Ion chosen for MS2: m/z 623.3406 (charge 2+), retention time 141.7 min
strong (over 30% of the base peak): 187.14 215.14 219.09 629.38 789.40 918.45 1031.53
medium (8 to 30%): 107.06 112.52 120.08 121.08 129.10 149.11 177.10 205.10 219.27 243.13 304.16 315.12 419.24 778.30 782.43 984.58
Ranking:
#1 TLIEC[Carbamidomethyl]PIFPR | firm
PTMs: carbamidomethylation on C5
Formula: C57H92N14O15S
Calculated monoisotopic mass: 1244.6587 Da
Mass error: +6.4 ppm
Matched intensity: 60%
Cleavages seen: 5 of 9
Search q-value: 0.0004
Protein match: Uncharacterized protein (LOC112282903, A0A2K1L9A1)
Residues: 276-285
Taxon: Physcomitrium patens
Measured neutral mass: 1244.667 Da
Residues the ladder does not order: T1-L2, P6-I7, F8-R10
Labelled peaks:
immonium F: 120.08
a2: 187.14
b2: 215.14
internal-IE: 243.13
y3: 419.24
y5: 629.38
y6: 789.40
y7: 918.45
y8: 1031.53

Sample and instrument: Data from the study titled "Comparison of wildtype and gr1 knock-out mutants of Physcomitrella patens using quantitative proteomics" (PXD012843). The origin of the sample is Physcomitrium patens. Sample conditions: material: protonema; treatment: high light; time: 1 h; mixed genotypes: wild type background (plastid roGFP2 sensor line) and gr1 knockout. The peptides come from proteins digested with trypsin. How were the spectra acquired? On Q Exactive, using HCD.